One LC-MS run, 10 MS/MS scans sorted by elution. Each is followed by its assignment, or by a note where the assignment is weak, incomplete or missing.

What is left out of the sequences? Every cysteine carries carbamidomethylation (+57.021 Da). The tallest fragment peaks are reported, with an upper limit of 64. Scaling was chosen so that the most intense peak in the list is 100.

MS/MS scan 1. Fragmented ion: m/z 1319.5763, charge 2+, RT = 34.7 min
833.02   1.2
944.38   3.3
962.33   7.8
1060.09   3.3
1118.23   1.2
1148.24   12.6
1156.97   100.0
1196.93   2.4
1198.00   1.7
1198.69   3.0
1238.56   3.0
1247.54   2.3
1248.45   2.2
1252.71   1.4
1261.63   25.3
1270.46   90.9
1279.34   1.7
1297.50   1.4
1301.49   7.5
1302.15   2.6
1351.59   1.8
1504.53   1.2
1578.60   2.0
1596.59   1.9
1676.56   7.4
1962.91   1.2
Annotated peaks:
| m/z | ion |
|---|---|
| 1156.97 | y21++ |
| 1270.46 | parent-H3PO4++ |
| 1148.24 | y10 |
| 962.33 | y8 |
| 1676.56 | b16 |
| 944.38 | y8-H2O |
| 1238.56 | y22-H2O++ |
| 1198.69 | y22-H3PO4++ |
| 1247.54 | y22++ |
| 1578.60 | b16-H3PO4 |
Suggested sequence: SGT(+79.97)PPRPGSVTNMQADECTATPQR
Certainty: 0.85

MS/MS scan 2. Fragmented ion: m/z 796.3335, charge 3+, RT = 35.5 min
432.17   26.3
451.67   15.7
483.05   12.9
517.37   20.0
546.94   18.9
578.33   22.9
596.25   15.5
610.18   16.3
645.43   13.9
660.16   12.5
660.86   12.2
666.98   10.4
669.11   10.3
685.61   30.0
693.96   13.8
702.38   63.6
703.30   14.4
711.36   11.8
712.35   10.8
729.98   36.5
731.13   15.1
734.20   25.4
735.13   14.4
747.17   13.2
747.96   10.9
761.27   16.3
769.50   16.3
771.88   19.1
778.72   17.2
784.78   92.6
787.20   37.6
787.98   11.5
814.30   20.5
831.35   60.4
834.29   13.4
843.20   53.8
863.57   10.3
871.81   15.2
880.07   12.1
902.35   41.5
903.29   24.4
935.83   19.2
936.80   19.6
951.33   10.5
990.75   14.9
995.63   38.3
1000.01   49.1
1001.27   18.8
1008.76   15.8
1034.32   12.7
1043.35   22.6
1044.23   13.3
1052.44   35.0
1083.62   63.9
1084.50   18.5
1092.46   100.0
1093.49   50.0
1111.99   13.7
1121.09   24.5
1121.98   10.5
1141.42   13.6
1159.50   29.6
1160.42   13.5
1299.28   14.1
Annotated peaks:
| m/z | ion |
|---|---|
| 1092.46 | b21++ |
| 1083.62 | b21-H2O++ |
| 702.38 | y7 |
| 831.35 | y8 |
| 843.20 | b16++ |
| 1000.01 | b19++ |
| 902.35 | y9 |
| 729.98 | b15-H3PO4++ |
| 1121.09 | b22++ |
| 903.29 | y9 M+1 |
| 1043.35 | b21-H3PO4++ |
| 517.37 | y5 |
| 935.83 | b18++ |
| 778.72 | b15++ |
| 610.18 | y12++ |
| 871.81 | b17++ |
| 703.30 | y7 M+1 |
| 1299.28 | b12 |
| 645.43 | y6 |
| 693.96 | b13++ |
| 747.17 | y15++ |
Suggested sequence: SWGS(+79.97)PDKGTGDMSVAEGQQGQGK
Certainty: 0.75
Competing matches: S(+79.97)WGSPDKGTGDMSVAEGQQGQGK (prob. 0.10); SWGSPDKGT(+79.97)GDMSVAEGQQGQGK (prob. 0.05)
Same sequence; the site is what is uncertain.

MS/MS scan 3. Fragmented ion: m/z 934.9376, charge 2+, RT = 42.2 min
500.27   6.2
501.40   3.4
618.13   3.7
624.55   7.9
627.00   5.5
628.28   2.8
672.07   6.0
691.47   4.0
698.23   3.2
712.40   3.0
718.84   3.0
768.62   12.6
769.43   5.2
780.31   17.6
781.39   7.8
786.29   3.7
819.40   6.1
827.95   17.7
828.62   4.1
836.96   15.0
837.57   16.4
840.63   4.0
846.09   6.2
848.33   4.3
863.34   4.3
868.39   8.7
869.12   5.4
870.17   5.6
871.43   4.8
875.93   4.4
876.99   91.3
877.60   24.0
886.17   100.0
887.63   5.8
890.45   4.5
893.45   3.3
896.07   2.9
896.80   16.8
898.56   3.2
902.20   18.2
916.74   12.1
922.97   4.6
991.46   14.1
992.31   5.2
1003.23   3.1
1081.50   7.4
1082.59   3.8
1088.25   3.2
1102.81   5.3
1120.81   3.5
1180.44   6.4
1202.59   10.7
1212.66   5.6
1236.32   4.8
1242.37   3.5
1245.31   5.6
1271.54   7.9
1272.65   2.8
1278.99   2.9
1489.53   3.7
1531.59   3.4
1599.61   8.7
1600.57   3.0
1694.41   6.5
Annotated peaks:
| m/z | ion |
|---|---|
| 886.17 | parent-H3PO4++ |
| 877.60 | b9-H3PO4 |
| 780.31 | b8-H3PO4 |
| 991.46 | y8 |
| 1202.59 | b11 |
| 1599.61 | y14 |
| 624.55 | b6 |
| 1271.54 | b12-H3PO4 |
| 500.27 | y4 |
| 992.31 | y8 M+1 |
| 893.45 | y8-H3PO4 |
| 1600.57 | y14 M+1 |
| 1272.65 | b12-H3PO4 M+1 |
Suggested sequence: RIPSAVSS(+79.97)PLNS(+79.97)PLDR
Certainty: 0.85
Competing matches: RIPSAVS(+79.97)SPLNS(+79.97)PLDR (prob. 0.10)
Same sequence; the site is what is uncertain.

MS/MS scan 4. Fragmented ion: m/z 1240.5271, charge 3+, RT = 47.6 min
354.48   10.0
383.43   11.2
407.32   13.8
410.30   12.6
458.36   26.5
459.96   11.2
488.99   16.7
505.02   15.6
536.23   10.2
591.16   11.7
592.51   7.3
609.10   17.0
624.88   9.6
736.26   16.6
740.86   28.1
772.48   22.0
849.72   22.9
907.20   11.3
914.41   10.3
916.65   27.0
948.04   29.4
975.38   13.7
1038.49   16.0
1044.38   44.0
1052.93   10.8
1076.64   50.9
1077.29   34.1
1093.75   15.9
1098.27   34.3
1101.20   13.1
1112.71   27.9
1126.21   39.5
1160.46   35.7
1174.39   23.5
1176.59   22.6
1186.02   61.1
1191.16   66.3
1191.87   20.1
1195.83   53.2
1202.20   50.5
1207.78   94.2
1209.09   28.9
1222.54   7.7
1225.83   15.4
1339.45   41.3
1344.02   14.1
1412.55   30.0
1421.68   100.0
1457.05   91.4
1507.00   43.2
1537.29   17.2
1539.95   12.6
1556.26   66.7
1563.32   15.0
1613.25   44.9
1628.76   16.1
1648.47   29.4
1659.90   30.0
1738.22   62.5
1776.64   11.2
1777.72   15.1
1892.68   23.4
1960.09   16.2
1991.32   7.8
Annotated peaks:
| m/z | ion |
|---|---|
| 1421.68 | y25++ |
| 1207.78 | parent-H3PO4+++ |
| 1457.05 | y26++ |
| 1556.26 | y28++ |
| 1738.22 | b32-H3PO4++ |
| 1613.25 | y29++ |
| 1648.47 | b15 |
| 1892.68 | b17 |
| 1176.59 | y11-NH3 |
| 609.10 | b5 |
| 736.26 | y13++ |
| 1628.76 | y30-H3PO4++ |
| 1777.72 | b16 |
| 1344.02 | y23++ or y24-H3PO4++ |
| 1101.20 | y19++ |
| 591.16 | b5-H2O |
| 914.41 | y16++ |
| 592.51 | b5-NH3 |
Suggested sequence: YMAENPTAGVVQEEEEDNLEYDS(+79.97)DGNPIAPSKK
Certainty: 0.40
Competing matches: YMAENPTAGVVQEEEEDNLEYDSDGNPIAPS(+79.97)KK (prob. 0.40); YMAENPTAGVVQEEEEDNLEY(+79.97)DSDGNPIAPSKK (prob. 0.05)
Same sequence; the site is what is uncertain.

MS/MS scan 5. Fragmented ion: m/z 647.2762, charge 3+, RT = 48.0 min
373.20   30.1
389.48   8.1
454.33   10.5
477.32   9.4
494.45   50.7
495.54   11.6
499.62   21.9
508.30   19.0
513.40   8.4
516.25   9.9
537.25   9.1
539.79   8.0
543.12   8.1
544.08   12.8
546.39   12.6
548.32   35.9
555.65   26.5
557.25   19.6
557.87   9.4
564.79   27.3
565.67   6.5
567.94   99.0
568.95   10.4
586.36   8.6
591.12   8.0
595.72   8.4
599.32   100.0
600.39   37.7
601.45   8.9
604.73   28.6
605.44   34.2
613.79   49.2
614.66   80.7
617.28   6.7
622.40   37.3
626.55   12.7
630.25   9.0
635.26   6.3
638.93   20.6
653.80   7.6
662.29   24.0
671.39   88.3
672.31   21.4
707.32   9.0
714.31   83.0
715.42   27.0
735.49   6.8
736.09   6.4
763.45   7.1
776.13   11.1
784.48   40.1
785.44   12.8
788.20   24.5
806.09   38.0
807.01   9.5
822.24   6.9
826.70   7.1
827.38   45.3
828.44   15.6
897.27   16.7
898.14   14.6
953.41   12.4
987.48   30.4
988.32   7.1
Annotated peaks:
| m/z | ion |
|---|---|
| 599.32 | y5 |
| 567.94 | y9++ |
| 671.39 | b11++ |
| 714.31 | y6 |
| 614.66 | parent-H3PO4+++ |
| 494.45 | y8++ |
| 613.79 | b10++ |
| 827.38 | y7 |
| 784.48 | b13++ |
| 600.39 | y5 M+1 |
| 622.40 | b11-H3PO4++ |
| 987.48 | y8 |
| 373.20 | y3 |
| 604.73 | b10-H2O++ |
| 564.79 | b10-H3PO4++ |
| 715.42 | y6 M+1 |
| 662.29 | b11-H2O++ |
| 557.25 | b9++ |
| 508.30 | b9-H3PO4++ |
| 897.27 | b15++ |
| 828.44 | y7 M+1 |
| 953.41 | b8 |
| 477.32 | b8++ |
| 707.32 | b6 |
| 988.32 | y8 M+1 |
| 735.49 | b13-H3PO4++ |
| 617.28 | y10++ |
Suggested sequence: SIS(+79.97)HDSVFCLDPEPEK
Certainty: 0.55
Competing matches: S(+79.97)ISHDSVFCLDPEPEK (prob. 0.35); SISHDS(+79.97)VFCLDPEPEK (prob. 0.10)
Same sequence; the site is what is uncertain.

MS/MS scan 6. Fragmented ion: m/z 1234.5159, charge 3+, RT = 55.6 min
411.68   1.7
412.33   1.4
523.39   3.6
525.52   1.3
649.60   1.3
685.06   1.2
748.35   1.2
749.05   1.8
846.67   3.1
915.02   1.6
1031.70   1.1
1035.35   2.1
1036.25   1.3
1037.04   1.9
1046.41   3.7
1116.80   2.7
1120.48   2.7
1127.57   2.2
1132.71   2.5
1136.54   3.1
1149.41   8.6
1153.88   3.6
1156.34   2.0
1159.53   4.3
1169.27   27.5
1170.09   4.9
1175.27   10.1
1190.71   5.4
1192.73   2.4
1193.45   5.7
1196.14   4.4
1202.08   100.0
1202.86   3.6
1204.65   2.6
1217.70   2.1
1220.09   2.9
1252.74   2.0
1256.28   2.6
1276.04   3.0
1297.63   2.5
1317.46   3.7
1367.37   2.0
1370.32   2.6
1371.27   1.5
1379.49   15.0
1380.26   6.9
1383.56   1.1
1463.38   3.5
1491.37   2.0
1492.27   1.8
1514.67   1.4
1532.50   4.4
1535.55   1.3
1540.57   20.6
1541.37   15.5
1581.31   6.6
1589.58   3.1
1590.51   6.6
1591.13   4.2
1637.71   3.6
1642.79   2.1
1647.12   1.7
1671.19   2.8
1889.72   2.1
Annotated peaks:
| m/z | ion |
|---|---|
| 1202.08 | parent-H3PO4+++ |
| 1540.57 | y27++ |
| 1379.49 | y24++ |
| 1581.31 | b26-H2O++ |
| 1532.50 | b25++ |
| 1317.46 | b10 |
| 523.39 | y5 |
| 1463.38 | y25++ |
| 1136.54 | y20++ |
| 1671.19 | y29-H2O++ |
| 1120.48 | y29+++ |
| 1127.57 | y20-H2O++ |
Suggested sequence: WRS(+79.97)LPGS(+79.97)PEFLHQACPFMGCEESLSDGPPPR
Certainty: 0.70
Competing matches: WRS(+79.97)LPGSPEFLHQACPFMGCEES(+79.97)LSDGPPPR (prob. 0.10); WRSLPGS(+79.97)PEFLHQACPFMGCEES(+79.97)LSDGPPPR (prob. 0.05)
Same sequence; the site is what is uncertain.

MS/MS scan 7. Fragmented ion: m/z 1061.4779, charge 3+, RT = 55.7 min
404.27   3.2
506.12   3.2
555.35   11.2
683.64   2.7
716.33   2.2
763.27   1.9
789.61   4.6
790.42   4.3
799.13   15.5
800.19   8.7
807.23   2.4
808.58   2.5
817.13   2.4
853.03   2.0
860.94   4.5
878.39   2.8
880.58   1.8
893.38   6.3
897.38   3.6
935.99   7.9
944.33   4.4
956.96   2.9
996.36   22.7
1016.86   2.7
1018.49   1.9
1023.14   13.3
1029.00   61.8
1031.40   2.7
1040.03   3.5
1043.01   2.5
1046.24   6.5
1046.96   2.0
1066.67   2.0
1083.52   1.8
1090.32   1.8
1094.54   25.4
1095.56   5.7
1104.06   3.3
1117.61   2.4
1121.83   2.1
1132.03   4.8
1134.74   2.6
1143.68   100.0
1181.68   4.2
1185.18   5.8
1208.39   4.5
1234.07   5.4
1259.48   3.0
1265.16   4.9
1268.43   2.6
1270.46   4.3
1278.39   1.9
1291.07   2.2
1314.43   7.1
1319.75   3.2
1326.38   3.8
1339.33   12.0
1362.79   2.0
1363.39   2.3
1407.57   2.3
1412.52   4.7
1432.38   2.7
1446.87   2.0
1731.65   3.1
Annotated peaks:
| m/z | ion |
|---|---|
| 1143.68 | y20++ |
| 1029.00 | parent-H3PO4+++ |
| 1094.54 | y20-H3PO4++ |
| 799.13 | b7-H3PO4 |
| 1339.33 | y23++ |
| 555.35 | y5 |
| 800.19 | b7-H3PO4 M+1 |
| 1046.24 | y19-H3PO4++ |
| 1185.18 | y21-H3PO4++ |
| 1234.07 | y21++ |
| 1132.03 | b19++ |
| 1412.52 | b24++ |
| 1208.39 | b21-H3PO4++ |
| 897.38 | b7 |
| 404.27 | y7++ |
| 506.12 | b4 |
| 716.33 | b6 |
Suggested sequence: SCEEPLT(+79.97)PPPHS(+79.97)PTSMLQLIHDPVSPR
Certainty: 0.65
Competing matches: SCEEPLT(+79.97)PPPHSPTS(+79.97)MLQLIHDPVSPR (prob. 0.20); SCEEPLT(+79.97)PPPHSPT(+79.97)SMLQLIHDPVSPR (prob. 0.10)
Same sequence; the site is what is uncertain.

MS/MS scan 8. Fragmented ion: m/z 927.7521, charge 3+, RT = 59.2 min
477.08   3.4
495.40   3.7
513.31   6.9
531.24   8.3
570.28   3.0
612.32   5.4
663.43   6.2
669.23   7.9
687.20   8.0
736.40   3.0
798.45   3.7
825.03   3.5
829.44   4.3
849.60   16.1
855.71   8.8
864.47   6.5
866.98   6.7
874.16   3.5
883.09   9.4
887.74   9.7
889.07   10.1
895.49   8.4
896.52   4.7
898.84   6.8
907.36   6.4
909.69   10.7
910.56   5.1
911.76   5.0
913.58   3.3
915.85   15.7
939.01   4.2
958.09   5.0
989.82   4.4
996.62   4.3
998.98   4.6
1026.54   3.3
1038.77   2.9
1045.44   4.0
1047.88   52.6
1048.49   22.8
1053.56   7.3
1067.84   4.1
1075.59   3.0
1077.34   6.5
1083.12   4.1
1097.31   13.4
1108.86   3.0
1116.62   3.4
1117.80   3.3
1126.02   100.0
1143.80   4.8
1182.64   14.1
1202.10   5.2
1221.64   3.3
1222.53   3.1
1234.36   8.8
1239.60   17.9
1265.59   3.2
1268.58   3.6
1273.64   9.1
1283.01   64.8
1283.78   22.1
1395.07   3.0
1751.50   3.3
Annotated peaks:
| m/z | ion |
|---|---|
| 1126.02 | y20++ |
| 1283.01 | y24++ |
| 1047.88 | y18++ |
| 1239.60 | y23++ |
| 1182.64 | y21++ |
| 1097.31 | y19++ |
| 1273.64 | y11 |
| 855.71 | y24+++ |
| 1234.36 | y24-H3PO4++ |
| 895.49 | parent-H3PO4+++ |
| 531.24 | b6 |
| 687.20 | b8 |
| 669.23 | b8-H2O |
| 513.31 | b6-H2O |
| 663.43 | y5 |
| 998.98 | y18-H3PO4++ |
| 939.01 | y16++ |
| 798.45 | b16++ |
| 825.03 | y14++ |
| 570.28 | b7-H2O |
Suggested sequence: SESGGLGVSMVEYVLSSS(+79.97)PGDSCLRK
Certainty: 0.65
Competing matches: SESGGLGVSMVEYVLSS(+79.97)SPGDSCLRK (prob. 0.10); SESGGLGVSMVEYVLSSSPGDS(+79.97)CLRK (prob. 0.05)
Same sequence; the site is what is uncertain.

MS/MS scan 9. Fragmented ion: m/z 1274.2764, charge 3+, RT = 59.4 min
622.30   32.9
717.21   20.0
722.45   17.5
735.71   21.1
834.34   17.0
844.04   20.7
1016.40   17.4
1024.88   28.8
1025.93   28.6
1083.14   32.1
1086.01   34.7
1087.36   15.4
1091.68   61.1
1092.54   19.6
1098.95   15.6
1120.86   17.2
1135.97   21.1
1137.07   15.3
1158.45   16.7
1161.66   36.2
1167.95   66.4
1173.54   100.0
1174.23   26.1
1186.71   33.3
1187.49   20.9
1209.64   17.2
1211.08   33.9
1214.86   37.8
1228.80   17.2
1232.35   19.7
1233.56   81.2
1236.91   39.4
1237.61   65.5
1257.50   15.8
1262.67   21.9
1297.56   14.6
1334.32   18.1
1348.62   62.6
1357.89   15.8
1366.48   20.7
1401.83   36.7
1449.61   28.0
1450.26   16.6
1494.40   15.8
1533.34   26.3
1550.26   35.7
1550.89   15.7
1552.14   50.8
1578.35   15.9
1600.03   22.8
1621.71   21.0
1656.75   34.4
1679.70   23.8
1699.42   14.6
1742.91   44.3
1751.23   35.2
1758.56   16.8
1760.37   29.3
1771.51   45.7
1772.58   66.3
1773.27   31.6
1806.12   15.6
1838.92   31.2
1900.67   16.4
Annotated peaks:
| m/z | ion |
|---|---|
| 1173.54 | y31+++ |
| 1233.56 | y11 |
| 1772.58 | b31++ |
| 1348.62 | y12 |
| 1091.68 | y9 |
| 1236.91 | b21++ |
| 1656.75 | b14 |
| 622.30 | y5 |
| 1083.14 | y19++ |
| 1533.34 | y27++ |
| 1679.70 | y15 |
| 1135.97 | b19++ |
| 1092.54 | y9 M+1 |
| 722.45 | y19+++ |
| 1209.64 | y21-H2O++ |
| 834.34 | y7 |
| 1494.40 | b26++ |
| 1550.89 | b27++ |
Suggested sequence: (+42.01)-MEPQEVTQSSLLRDDEIKESDDAAAWIVSQEMK
Certainty: 0.90

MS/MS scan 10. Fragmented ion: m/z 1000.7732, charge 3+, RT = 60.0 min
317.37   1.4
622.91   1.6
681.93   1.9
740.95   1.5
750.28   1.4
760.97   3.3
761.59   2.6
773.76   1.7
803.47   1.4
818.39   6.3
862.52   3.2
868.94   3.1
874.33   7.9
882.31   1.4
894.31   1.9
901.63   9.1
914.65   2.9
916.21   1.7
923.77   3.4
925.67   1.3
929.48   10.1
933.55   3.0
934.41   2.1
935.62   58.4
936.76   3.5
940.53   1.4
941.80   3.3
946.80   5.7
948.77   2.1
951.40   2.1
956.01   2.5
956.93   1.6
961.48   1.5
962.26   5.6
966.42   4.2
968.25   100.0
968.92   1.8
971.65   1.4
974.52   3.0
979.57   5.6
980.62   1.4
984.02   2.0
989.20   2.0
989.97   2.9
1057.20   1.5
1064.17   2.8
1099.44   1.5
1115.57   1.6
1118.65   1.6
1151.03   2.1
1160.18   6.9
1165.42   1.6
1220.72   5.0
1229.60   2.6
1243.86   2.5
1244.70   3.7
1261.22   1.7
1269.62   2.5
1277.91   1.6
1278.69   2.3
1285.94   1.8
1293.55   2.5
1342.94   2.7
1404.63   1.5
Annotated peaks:
| m/z | ion |
|---|---|
| 968.25 | parent-H3PO4+++ |
| 901.63 | y23-H3PO4+++ |
| 874.33 | y8 |
| 1160.18 | y20++ |
| 818.39 | y14++ |
| 1244.70 | y11 |
| 760.97 | y13++ |
| 1064.17 | b17++ |
| 1243.86 | y21++ |
| 1293.55 | b22-H3PO4++ |
| 1151.03 | y20-H2O++ |
| 951.40 | b16-H3PO4++ |
Suggested sequence: SLM(+15.99)S(+79.97)S(+79.97)PEDLTKDFEELKAEEIDVAK
Certainty: 0.35
Competing matches: S(+79.97)LM(+15.99)SS(+79.97)PEDLTKDFEELKAEEIDVAK (prob. 0.35); SLM(+15.99)SS(+79.97)PEDLT(+79.97)KDFEELKAEEIDVAK (prob. 0.10); SLM(+15.99)S(+79.97)SPEDLT(+79.97)KDFEELKAEEIDVAK (prob. 0.05)
Same sequence; the site is what is uncertain.

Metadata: The sample was obtained from Mus musculus. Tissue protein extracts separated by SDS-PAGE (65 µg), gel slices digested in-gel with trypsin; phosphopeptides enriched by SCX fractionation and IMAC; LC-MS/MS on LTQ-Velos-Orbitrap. The sample: run type: fraction series; material: testis; extract: phosphopeptides, SCX-IMAC enrichment; fraction: 7. Enzyme used for proteolysis: trypsin. Precursors were fragmented using CID. Fragment m/z values are accurate only to about 0.5.